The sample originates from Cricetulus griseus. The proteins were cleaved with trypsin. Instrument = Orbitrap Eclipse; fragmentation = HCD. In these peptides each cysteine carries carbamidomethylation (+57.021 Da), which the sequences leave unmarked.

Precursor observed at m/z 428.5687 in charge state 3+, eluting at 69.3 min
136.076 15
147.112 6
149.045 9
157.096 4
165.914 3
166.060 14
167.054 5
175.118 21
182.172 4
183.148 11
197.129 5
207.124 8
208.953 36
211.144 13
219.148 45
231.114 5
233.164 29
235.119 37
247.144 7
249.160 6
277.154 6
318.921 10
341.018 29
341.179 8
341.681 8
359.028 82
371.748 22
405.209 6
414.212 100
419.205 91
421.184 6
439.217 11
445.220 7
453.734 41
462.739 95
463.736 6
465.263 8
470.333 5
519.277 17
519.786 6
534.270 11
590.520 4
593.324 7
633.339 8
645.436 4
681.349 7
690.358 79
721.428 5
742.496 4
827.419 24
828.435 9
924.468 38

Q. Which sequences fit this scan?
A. VFIPHGVIMDR (confidence 0.99)

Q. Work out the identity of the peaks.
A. 414.212: y7 2+; 462.739: y8 2+; 690.358: y6; 219.148: a2; 453.734: y8-H2O 2+; 924.468: y8; 235.119: internal PH; 827.419: y7; 175.118: y1; 519.277: y9 2+; 211.144: internal IP; 183.148: internal IP-CO; 534.270: y4; 207.124: internal PH-CO; 633.339: y5; 247.144: b2; 421.184: y3; 405.209: y7-H2O 2+; 157.096: internal GV